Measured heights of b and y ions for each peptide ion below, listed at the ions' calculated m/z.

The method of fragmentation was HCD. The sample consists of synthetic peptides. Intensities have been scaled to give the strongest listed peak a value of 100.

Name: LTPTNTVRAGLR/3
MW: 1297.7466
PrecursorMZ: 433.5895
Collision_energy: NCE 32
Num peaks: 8
175.119 9 y1
215.139 9 b2
386.743 2 y7^2
416.262 2 y4
443.764 15 y8^2
494.288 43 y9^2
542.815 100 y10^2
593.339 5 y11^2

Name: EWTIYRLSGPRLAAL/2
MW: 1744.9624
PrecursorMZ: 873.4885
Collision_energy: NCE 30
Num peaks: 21
132.102 4 y1
203.139 10 y2
274.176 4 y3
316.129 14 b2
417.177 15 b3
527.330 5 y10^2
640.414 7 y6
665.404 6 y12^2
680.362 29 b11^2
697.436 23 y7
715.928 8 y13^2
736.904 6 b12^2
772.423 6 b13^2
784.468 29 y8
807.941 29 b14^2
808.967 100 y14^2
849.425 12 b6
897.552 26 y9
962.509 5 b7
1049.542 10 b8
1106.563 9 b9

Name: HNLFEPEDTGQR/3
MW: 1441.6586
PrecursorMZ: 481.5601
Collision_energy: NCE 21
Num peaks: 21
175.119 2 y1
231.127 3 y4^2
252.109 5 b2
256.634 4 b4^2
288.640 3 y5^2
303.178 1 y2
321.156 5 b5^2
360.199 13 y3
365.193 18 b3
369.682 2 b6^2
401.688 100 y7^2
434.203 2 b7^2
461.247 14 y4
512.262 30 b4
542.241 2 b9^2
576.274 37 y5
641.304 76 b5
705.316 10 y6
802.369 26 y7
867.400 3 b7
982.427 2 b8

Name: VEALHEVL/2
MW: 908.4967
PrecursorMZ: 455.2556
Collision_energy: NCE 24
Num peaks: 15
132.102 34 y1
229.118 75 b2
231.170 5 y2
300.155 7 b3
340.174 27 b6^2
360.213 1 y3
389.708 21 b7^2
405.721 1 y7^2
497.272 13 y4
550.298 35 b5
610.356 8 y5
679.341 38 b6
681.393 100 y6
778.409 48 b7
810.436 50 y7

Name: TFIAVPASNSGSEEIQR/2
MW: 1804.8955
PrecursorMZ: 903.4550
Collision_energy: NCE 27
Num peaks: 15
249.123 10 b2
362.207 15 b3
416.262 2 y3
433.245 28 b4
532.313 10 b5
637.802 18 y12^2
687.336 3 y13^2
818.400 2 y7
905.432 2 y8
1019.475 2 y9
1106.507 3 y10
1177.544 3 y11
1274.597 100 y12
1373.666 4 y13
1444.703 4 y14

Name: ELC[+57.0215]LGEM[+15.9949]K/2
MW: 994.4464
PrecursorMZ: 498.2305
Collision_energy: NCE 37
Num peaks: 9
147.113 16 y1
243.134 11 b2
294.148 77 y2
377.167 5 y6^2
403.165 7 b3
423.191 6 y3
480.212 100 y4
593.296 40 y5
753.327 27 y6

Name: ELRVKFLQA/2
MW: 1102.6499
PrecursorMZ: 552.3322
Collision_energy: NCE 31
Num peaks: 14
218.114 50 y2
243.134 3 b2
331.198 10 y3
387.237 10 b6^2
399.235 17 b3
443.779 23 b7^2
478.266 7 y4
487.811 27 y8^2
498.303 10 b4
507.808 30 b8^2
626.398 47 b5
773.467 53 b6
861.531 3 y7
886.551 100 b7

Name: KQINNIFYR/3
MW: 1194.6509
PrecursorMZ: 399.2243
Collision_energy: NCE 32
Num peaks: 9
175.119 43 y1
257.161 4 b2
338.182 40 y2
370.245 9 b3
484.288 7 b4
485.251 100 y3
598.335 25 y4
711.415 1 b6
712.378 1 y5

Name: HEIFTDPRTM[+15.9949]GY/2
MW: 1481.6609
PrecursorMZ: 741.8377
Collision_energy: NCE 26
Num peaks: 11
267.109 43 b2
380.193 17 b3
527.261 6 b4
628.309 2 b5
740.340 100 y6
743.336 57 b6
855.367 2 y7
956.414 5 y8
1103.483 12 y9
1216.567 18 y10
1345.609 6 y11

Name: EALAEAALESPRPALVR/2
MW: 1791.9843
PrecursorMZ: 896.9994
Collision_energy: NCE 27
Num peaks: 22
175.119 100 y1
201.087 13 b2
314.171 12 b3
385.208 13 b4
387.271 10 y3
448.277 37 y8^2
514.251 9 b5
555.361 31 y5
585.288 16 b6
604.859 7 y11^2
640.378 73 y12^2
656.325 22 b7
704.899 4 y13^2
740.418 8 y14^2
760.409 6 b15^2
769.409 15 b8
808.515 10 y7
832.478 53 y16^2
895.547 50 y8
985.484 9 b10
1238.638 15 b12
1618.880 44 b16

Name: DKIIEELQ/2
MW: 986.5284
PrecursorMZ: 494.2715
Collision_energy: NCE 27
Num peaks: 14
147.076 100 y1
244.129 11 b2
260.160 40 y2
357.213 12 b3
364.695 2 b6^2
389.203 4 y3
421.237 1 b7^2
470.297 22 b4
518.246 9 y4
599.340 10 b5
631.330 2 y5
728.383 27 b6
744.414 2 y6
841.467 31 b7